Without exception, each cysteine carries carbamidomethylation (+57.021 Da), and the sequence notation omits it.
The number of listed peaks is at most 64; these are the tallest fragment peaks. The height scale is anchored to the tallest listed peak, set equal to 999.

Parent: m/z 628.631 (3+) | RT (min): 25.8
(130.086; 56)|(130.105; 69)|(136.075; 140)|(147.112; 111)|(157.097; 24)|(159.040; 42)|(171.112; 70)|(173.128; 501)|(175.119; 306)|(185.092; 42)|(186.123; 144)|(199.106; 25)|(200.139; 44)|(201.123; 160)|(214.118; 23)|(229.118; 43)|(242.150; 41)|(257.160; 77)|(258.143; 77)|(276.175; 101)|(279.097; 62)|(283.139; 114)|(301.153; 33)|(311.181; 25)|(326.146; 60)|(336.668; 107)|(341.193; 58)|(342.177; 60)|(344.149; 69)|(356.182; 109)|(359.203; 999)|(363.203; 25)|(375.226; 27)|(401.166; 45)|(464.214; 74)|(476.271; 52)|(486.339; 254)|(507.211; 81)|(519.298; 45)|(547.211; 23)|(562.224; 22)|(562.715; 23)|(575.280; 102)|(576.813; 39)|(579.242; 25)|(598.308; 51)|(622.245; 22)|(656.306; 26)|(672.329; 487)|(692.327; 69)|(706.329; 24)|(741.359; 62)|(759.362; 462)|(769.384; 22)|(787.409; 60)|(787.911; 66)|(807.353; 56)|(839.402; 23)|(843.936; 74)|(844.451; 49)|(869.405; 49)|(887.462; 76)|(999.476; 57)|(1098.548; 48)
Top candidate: [+43.0058]-DGKYDLDFKSPTDPSR (0.90); or DGKYDLDFK[+43.0058]SPTDPSR (0.10)
Elemental formula: C81H122N22O30 | Organism: Homo sapiens
Annotated peaks, taking the likeliest candidate:
175.119 y1 +R
359.203 y3 +PS
575.280 y5 +TD
672.329 y6 +P
336.668 y6++
759.362 y7 +S
887.462 y8 +K
159.040 b1 +[+43.0058]-D
622.245 b5
341.193 y3-H2O
342.177 y3-NH3
326.146 b3-H2O
157.097 SP-CO internal
171.112 PT-CO internal
185.092 SP internal
186.123 GK internal
199.106 PT internal
201.123 DL-CO internal
229.118 DL internal
279.097 YD internal
363.203 FKS internal
401.166 SPTD internal
464.214 GKYD internal
507.211 YDLD internal
136.075 immonium Y

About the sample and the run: Species sampled: Homo sapiens. Sample conditions: material: lung tissue; clinical group: lung squamous cell carcinoma tumor; method: label-free LC-MS/MS, Q Exactive, basic reversed-phase fractionation; fraction: bRPLC fraction 08. The proteins underwent trypsin digestion. Fragment ions were generated by HCD.